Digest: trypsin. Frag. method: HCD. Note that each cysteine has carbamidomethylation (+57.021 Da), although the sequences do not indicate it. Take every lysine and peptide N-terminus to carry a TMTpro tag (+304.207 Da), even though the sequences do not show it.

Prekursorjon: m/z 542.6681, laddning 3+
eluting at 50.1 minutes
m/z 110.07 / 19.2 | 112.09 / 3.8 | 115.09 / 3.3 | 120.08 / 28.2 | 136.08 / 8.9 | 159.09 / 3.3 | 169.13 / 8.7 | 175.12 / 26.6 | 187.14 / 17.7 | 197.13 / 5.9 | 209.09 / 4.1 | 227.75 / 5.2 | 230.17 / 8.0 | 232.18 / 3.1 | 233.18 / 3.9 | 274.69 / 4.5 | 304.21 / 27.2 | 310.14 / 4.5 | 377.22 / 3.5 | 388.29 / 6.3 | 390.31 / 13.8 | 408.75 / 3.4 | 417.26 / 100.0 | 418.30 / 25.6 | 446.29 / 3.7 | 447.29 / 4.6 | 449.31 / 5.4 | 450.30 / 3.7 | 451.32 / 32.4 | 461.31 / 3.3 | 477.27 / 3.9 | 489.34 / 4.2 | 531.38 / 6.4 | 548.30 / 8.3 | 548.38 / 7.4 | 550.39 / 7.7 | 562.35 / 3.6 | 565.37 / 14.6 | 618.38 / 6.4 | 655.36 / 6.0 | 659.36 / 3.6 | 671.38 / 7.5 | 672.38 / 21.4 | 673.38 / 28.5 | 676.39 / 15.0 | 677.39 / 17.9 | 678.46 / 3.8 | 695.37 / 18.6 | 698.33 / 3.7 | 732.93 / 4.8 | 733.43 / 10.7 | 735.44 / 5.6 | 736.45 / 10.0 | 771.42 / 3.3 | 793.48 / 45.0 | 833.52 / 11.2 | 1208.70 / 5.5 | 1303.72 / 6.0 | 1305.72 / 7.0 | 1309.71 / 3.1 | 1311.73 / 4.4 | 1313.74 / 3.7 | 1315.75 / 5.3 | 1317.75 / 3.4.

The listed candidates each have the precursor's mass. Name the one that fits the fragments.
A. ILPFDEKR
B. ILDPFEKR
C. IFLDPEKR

It is C, IFLDPEKR.

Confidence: firm, 99%
Assigned peaks: 112.09 [immonium R-NH3], 120.08 [immonium F], 175.12 [y1], 304.21 [y2 2+], 390.31 [a1], 408.75 [y4-NH3 2+], 417.26 [y4 2+], 418.30 [b1], 562.35 [internal EK], 565.37 [b2], 793.48 [b4], 833.52 [y4], 1208.70 [y7]